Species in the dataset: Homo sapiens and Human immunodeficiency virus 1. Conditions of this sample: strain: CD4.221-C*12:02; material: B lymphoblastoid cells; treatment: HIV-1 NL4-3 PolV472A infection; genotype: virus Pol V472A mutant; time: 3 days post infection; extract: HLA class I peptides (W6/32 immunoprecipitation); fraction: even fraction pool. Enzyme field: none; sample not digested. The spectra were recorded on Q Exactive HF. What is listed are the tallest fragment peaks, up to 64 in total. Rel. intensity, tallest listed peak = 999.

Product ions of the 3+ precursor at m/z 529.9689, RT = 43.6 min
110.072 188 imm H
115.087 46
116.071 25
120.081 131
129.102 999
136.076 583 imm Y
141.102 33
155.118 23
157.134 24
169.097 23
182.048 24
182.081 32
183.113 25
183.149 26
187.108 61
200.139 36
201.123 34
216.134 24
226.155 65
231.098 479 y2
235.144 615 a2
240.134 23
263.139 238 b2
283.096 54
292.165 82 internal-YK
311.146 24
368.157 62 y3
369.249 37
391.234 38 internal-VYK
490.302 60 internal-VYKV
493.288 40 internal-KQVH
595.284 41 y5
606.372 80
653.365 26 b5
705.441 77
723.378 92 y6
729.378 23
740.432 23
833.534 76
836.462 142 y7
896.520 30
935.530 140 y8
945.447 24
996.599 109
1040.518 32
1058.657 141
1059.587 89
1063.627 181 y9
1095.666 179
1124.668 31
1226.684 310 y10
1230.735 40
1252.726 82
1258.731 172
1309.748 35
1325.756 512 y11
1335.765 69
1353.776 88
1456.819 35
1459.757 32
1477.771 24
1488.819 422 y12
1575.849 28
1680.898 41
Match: VYVYKVLKQVHPD
Match probability: 0.99
Modified residues: none
Formula: C76H118N18O19
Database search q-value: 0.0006
Precursor neutral mass: 1586.885 Da
Residues whose order the peaks leave open: Q9-V10, P12-D13